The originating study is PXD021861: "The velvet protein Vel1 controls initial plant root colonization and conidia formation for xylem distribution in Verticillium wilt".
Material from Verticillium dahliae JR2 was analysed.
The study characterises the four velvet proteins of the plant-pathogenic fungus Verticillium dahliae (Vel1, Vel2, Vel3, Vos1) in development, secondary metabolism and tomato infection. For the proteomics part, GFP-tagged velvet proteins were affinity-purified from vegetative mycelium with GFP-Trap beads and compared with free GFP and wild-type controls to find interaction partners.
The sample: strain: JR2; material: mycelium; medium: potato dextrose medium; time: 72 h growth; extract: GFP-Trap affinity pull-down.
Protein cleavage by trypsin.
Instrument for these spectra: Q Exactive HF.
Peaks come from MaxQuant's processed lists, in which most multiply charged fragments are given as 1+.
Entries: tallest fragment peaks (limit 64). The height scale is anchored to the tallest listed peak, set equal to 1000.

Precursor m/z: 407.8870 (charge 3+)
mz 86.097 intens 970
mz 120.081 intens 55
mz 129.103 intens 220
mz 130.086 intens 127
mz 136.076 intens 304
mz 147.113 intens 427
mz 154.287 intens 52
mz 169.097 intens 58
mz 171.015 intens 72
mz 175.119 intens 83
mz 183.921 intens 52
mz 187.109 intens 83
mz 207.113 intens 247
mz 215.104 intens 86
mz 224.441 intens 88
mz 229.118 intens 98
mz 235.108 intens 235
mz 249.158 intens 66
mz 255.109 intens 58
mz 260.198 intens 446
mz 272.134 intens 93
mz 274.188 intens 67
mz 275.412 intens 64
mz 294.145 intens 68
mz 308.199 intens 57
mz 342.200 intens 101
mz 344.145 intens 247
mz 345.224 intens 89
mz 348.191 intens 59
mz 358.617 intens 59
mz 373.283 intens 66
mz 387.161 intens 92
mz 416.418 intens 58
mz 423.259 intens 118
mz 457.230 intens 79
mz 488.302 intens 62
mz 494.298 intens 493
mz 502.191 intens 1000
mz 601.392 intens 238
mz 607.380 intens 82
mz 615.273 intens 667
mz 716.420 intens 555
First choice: DRN[+0.9840]DLIAYLK - secure
Formula: C54H88N14O18 | Theoretical neutral mass: 1220.6401 Da | Explained intensity: 75% | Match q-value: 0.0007 | Protein match: Cytochrome c (BJF96_g4246, A0A2J8FGF0) | Residues: 93-102 | Measured neutral mass: 1220.639 Da
Marked peaks: immonium L/I at 86.097, y1-H2O at 129.103, y1-NH3 at 130.086, immonium Y at 136.076, y1 at 147.113, int AY-CO at 207.113, int DL at 229.118, int AY at 235.108, b2-NH3 at 255.109, y2 at 260.198, b2 at 272.134, int DLI at 342.200, int N[+0.9840]DL at 344.145, int IAY at 348.191, b3 at 387.161, y3 at 423.259, int N[+0.9840]DLI at 457.230, y4 at 494.298, b4 at 502.191, y5 at 607.380, b5 at 615.273